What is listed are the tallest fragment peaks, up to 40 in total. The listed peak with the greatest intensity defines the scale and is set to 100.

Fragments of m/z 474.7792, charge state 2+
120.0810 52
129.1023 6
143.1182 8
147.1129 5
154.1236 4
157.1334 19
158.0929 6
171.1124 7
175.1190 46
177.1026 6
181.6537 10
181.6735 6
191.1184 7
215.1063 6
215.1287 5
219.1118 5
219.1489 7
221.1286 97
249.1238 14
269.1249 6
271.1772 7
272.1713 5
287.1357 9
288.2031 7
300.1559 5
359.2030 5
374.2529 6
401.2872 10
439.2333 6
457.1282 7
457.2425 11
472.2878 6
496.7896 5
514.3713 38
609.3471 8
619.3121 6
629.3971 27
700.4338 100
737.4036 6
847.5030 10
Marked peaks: 175.12 (y1 +R), 288.20 (y2 +L), 401.29 (y3 +L), 514.37 (y4 +L), 629.40 (y5 +D), 700.43 (y6 +A), 847.50 (y7 +F), 249.12 (b2 +TF), 158.09 (y1-NH3), 271.18 (y2-NH3), 221.13 (a2), 191.12 (int. FA-CO), 219.11 (int. FA), 300.16 (int. ADL), 120.08 (immonium F)
Hits:
1. TFADLLLR (confidence 99%)
Modified residues: none | Molecular formula: C44H73N11O12 | Precursor error: -0.2 ppm | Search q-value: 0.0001 | Taxon: Mycobacterium tuberculosis | Observed mass: 947.544 Da

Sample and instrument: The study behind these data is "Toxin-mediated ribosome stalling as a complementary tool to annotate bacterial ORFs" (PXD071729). The sample is from Mycobacterium tuberculosis H37Rv. The proteins underwent trypsin digestion. Instrument for these spectra: Orbitrap Eclipse.